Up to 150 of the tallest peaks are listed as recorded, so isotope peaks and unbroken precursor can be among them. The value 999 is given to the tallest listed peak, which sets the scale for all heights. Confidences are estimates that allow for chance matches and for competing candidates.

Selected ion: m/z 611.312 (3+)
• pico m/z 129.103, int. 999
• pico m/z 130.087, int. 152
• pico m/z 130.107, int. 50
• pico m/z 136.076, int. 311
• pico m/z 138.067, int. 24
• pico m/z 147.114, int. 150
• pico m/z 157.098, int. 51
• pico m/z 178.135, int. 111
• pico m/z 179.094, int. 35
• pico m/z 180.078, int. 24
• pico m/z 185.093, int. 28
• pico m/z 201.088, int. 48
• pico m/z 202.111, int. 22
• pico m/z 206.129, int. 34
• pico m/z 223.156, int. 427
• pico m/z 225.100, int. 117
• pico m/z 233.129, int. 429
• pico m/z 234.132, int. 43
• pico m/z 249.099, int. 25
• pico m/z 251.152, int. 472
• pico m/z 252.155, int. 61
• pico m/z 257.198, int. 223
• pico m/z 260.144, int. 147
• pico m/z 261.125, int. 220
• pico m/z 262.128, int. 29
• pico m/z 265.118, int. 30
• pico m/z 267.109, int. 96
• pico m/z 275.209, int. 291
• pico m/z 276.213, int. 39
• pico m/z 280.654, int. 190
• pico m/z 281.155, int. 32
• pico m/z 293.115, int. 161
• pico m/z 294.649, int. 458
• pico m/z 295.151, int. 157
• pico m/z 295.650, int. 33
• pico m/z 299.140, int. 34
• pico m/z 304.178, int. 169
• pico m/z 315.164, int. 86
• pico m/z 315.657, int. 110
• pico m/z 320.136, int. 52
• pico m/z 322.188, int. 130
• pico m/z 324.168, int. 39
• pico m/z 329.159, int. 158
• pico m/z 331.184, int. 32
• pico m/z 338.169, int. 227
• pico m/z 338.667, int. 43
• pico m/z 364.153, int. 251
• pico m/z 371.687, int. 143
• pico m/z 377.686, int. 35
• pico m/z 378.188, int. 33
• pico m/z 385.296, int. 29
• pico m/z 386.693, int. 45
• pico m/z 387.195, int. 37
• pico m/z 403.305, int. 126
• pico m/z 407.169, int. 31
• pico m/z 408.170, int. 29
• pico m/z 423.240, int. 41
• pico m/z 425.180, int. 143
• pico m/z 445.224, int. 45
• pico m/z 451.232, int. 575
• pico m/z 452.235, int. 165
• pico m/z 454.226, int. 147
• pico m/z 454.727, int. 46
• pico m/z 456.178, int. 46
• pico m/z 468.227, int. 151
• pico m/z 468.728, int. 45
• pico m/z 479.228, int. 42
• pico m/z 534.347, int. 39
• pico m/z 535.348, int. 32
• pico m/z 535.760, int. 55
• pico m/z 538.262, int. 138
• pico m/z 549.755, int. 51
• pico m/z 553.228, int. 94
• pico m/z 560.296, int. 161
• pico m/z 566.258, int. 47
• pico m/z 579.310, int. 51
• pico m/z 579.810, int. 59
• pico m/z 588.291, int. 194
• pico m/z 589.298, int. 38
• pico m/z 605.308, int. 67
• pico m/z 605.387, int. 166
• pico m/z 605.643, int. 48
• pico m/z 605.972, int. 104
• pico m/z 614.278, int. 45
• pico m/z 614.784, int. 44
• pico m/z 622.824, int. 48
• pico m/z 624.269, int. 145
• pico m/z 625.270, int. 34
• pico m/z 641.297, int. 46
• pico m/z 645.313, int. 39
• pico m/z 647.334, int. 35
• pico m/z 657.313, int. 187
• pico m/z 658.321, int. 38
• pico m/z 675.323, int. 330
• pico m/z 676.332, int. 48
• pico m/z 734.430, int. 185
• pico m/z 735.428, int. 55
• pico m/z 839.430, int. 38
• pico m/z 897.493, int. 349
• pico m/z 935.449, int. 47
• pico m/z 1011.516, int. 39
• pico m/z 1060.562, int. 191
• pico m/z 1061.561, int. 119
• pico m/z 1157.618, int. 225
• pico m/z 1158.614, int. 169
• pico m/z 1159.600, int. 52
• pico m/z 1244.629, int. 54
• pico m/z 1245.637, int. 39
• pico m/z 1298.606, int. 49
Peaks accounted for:
m/z 147.114: y1
m/z 275.209: y2
m/z 403.305: y3
m/z 534.347: y4
m/z 605.387: y5
m/z 734.430: y6
m/z 897.493: y7
m/z 1060.562: y8
m/z 1157.618: y9
m/z 579.310: y9^2
m/z 1244.629: y10
m/z 622.824: y10^2
m/z 251.152: b2
m/z 322.188: b3
m/z 451.232: b4
m/z 588.291: b5
m/z 294.649: b5^2
m/z 675.323: b6
m/z 338.169: b6^2
m/z 386.693: b7^2
m/z 935.449: b8
m/z 468.227: b8^2
m/z 549.755: b9^2
m/z 614.278: b10^2
m/z 1298.606: b11
m/z 129.103: y1-H2O
m/z 130.087: y1-NH3
m/z 257.198: y2-H2O
m/z 385.296: y3-H2O
m/z 839.430: y14-NH3^2
m/z 304.178: b3-H2O
m/z 657.313: b6-H2O
m/z 329.159: b6-H2O^2
m/z 377.686: b7-H2O^2
m/z 223.156: a2
m/z 423.240: a4
m/z 560.296: a5
m/z 647.334: a6
m/z 605.308: prec-H2O^3
m/z 157.098: int SP-CO
m/z 185.093: int SP
m/z 201.088: int AE
m/z 225.100: int HS
m/z 233.129: int PY-CO
m/z 249.099: int EH-H2O
m/z 260.144: int MK
m/z 261.125: int PY
m/z 265.118: int YE-CO
m/z 267.109: int EH
m/z 293.115: int YE
m/z 331.184: int AMK
m/z 364.153: int YEA
m/z 425.180: int AEHS
m/z 456.178: int YYE
m/z 624.269: int PYYEA
m/z 136.076: immonium Y
m/z 130.107: y1-H2O isotope
m/z 234.132: int PY-CO isotope
m/z 252.155: b2 isotope
m/z 262.128: int PY isotope
m/z 276.213: y2 isotope
m/z 295.151: b5^2 isotope
m/z 295.650: b5^2 2nd isotope
m/z 378.188: b7-H2O^2 isotope
m/z 387.195: b7^2 isotope
m/z 452.235: b4 isotope
m/z 468.728: b8^2 isotope
m/z 579.810: y9^2 isotope
m/z 589.298: b5 isotope
m/z 605.643: prec-H2O^3 isotope
m/z 614.784: b10^2 isotope
m/z 625.270: int PYYEA isotope
m/z 658.321: b6-H2O isotope
m/z 735.428: y6 isotope
m/z 1061.561: y8 isotope
m/z 1158.614: y9 isotope
m/z 1245.637: y10 isotope
Suggested sequence: HLAEHSPYYEAMKKK [99%]
Formula: C83H126N22O23S | Monoisotopic mass: 1830.9087 Da | Cleavages seen: 13 of 14 | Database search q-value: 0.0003 | Protein's organism: Homo sapiens | Order not fixed by the main ion series: H1-L2

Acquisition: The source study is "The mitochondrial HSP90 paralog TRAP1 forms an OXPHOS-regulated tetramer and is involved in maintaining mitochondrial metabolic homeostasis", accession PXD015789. The sample material stems from Homo sapiens. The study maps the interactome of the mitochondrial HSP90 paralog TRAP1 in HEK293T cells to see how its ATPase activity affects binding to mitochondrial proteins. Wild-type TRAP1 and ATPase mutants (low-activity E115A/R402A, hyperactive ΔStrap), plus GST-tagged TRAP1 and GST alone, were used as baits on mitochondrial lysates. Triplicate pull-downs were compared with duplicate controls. The sample: strain: HEK293T; material: mitochondrial lysate pull-down; treatment: bait: TRAP1 wild type. The digestion used trypsin. The instrument in this experiment was Q Exactive; ions were fragmented by HCD.